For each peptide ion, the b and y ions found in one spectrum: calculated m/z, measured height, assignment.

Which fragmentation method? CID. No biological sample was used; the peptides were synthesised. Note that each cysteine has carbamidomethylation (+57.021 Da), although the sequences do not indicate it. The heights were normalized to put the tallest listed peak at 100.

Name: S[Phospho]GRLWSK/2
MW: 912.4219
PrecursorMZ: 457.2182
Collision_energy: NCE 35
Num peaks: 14
147.11 9 y1
234.14 18 y2
267.16 1 y4^2
340.65 2 b5^2
345.21 8 y5^2
373.72 100 y6^2
381.13 20 b3
384.17 2 b6^2
420.22 17 y3
494.21 9 b4
533.31 23 y4
680.29 22 b5
689.41 1 y5
767.32 15 b6

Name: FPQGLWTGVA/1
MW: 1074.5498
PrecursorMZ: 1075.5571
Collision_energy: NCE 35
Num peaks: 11
373.19 2 b3
430.21 1 b4
533.27 2 y5
543.29 11 b5
703.38 2 y7
729.37 30 b6
830.42 18 b7
831.44 7 y8
887.44 14 b8
928.49 13 y9
986.51 100 b9

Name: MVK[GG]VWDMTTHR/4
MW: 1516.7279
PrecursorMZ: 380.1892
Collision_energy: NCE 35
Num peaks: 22
175.12 3 y1
231.12 16 b2
237.13 7 b3^2
257.64 5 y4^2
286.66 20 b4^2
312.18 4 y2
316.14 20 y7^3
323.16 21 y5^2
349.17 9 y8^3
413.23 10 y3
429.88 100 y9^3
437.22 4 b6^2
448.55 2 b10^3
462.90 51 y10^3
473.25 64 b3
502.74 2 b7^2
514.27 19 y4
523.25 18 y8^2
572.32 8 b4
644.32 2 y9^2
645.31 3 y5
760.34 1 y6